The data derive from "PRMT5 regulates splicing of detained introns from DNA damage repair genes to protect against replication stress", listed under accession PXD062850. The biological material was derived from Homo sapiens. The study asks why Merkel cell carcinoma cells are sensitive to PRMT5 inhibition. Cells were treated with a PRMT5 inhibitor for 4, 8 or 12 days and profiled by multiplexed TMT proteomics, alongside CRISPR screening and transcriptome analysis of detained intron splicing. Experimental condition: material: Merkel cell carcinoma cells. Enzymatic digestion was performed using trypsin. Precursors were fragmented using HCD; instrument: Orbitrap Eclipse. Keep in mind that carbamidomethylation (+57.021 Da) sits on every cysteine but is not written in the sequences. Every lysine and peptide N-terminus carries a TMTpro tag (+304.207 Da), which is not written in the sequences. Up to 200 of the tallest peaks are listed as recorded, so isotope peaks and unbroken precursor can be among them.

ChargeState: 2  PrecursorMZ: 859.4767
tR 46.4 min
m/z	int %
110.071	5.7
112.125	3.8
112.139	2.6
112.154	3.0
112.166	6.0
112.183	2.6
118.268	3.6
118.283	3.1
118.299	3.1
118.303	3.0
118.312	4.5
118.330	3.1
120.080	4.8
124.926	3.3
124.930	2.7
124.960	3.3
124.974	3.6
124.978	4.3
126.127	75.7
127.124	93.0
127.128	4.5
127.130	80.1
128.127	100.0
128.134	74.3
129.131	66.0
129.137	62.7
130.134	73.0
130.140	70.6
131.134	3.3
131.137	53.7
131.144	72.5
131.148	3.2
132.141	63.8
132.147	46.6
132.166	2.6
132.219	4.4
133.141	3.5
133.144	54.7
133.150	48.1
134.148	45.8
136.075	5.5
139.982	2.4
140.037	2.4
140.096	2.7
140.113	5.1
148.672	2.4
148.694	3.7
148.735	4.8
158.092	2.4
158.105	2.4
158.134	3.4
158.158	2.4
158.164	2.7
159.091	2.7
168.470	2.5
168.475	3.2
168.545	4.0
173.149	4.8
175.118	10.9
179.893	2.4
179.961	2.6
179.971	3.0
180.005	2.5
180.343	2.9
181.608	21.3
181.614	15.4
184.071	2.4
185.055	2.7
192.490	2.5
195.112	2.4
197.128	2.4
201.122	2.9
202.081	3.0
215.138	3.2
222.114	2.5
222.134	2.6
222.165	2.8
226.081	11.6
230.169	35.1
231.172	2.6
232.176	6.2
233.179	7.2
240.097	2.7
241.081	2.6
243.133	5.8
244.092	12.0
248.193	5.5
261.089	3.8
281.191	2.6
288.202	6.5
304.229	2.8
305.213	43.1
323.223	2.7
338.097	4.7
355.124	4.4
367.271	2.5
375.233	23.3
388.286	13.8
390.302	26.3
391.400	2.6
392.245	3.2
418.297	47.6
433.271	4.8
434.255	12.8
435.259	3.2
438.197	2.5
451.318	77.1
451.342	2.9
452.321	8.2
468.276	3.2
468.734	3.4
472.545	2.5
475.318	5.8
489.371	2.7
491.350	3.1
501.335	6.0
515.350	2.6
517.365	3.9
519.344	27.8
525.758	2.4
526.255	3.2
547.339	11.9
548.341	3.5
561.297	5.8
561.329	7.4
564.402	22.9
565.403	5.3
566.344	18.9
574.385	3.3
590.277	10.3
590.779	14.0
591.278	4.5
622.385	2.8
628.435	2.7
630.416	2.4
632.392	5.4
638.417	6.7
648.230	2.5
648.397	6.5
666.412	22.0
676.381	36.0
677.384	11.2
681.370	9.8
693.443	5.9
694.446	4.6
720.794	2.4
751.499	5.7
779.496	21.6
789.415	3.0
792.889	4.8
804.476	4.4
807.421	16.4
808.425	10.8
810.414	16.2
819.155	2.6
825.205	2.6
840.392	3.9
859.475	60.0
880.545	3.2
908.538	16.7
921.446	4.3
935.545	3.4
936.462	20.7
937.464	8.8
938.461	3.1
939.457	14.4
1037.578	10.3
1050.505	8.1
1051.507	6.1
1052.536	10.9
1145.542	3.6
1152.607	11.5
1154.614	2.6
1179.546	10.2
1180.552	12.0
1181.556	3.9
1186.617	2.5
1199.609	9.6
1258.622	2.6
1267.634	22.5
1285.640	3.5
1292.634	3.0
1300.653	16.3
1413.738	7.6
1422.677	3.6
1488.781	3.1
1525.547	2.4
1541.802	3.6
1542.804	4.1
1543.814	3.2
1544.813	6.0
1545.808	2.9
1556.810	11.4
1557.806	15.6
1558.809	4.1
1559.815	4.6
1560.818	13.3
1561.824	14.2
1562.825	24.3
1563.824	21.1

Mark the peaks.
128.127 -> reporter ion | 127.124 -> reporter ion | 127.130 -> reporter ion | 451.318 -> y1+ | 126.127 -> reporter ion | 128.134 -> reporter ion | 130.134 -> reporter ion | 131.144 -> reporter ion | 130.140 -> reporter ion | 129.131 -> reporter ion | 132.141 -> reporter ion | 129.137 -> reporter ion | 859.475 -> prec++ | 133.144 -> reporter ion | 131.137 -> reporter ion | 133.150 -> reporter ion | 418.297 -> b1+ | 132.147 -> reporter ion | 134.148 -> reporter ion | 305.213 -> tag ion | 519.344 -> b2+ | 390.302 -> a1+ | 1267.634 -> b8+ | 666.412 -> b3+ | 779.496 -> b4+ | 566.344 -> y2+ | 908.538 -> b5+ | 1300.653 -> y8+ | 810.414 -> y4+ | 939.457 -> y5+ | 1152.607 -> b7+ | 1052.536 -> y6+ | 1037.578 -> b6+ | 681.370 -> y3+ | 1199.609 -> y7+ | 452.321 -> y1+ isotope | 638.417 -> a3+ | 648.397 -> b3-H2O+ | 501.335 -> b2-H2O+ | 751.499 -> a4+ | 120.080 -> immonium F | 127.128 -> reporter ion | 921.446 -> y5-H2O+ | 133.141 -> reporter ion | 131.134 -> reporter ion | 131.148 -> reporter ion | 880.545 -> a5+ | 491.350 -> a2+

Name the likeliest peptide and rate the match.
{"LTFLEEDDK": "near certain"}